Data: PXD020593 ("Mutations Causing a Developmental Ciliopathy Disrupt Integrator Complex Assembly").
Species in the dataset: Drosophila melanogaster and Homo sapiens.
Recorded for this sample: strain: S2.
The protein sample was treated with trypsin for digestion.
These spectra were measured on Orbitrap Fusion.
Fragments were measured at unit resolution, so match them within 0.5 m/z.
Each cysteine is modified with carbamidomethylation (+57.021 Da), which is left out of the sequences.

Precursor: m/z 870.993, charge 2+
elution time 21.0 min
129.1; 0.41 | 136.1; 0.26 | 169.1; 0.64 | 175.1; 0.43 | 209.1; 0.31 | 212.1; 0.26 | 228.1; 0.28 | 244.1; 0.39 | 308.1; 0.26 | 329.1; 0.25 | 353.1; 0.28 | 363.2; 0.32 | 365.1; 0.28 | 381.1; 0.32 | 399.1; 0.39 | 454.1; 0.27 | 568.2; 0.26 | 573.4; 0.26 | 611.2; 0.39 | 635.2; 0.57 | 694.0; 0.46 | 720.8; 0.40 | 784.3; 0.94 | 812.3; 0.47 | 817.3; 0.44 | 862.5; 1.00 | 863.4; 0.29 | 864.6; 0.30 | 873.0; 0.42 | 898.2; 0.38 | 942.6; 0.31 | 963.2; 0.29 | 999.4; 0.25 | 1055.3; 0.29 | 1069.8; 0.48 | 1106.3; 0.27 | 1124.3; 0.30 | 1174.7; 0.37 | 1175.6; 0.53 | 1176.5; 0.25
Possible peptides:
1. KNRPDLIPGDLIYAR: 90%
Mods: none
Elemental formula: C78H129N23O22
Bonds covered: 4 of 14
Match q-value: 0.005
Protein's organism: Drosophila melanogaster
Residues the ladder does not order: K1-R3, P4-D5, L6-D10, L11-A14
Fragment matches:
136.1: imm. Y
175.1: y1
228.1: y2-H2O
381.1: b3-H2O
399.1: b3
611.2: b5
635.2: y5
999.4: y9-H2O
1106.3: b10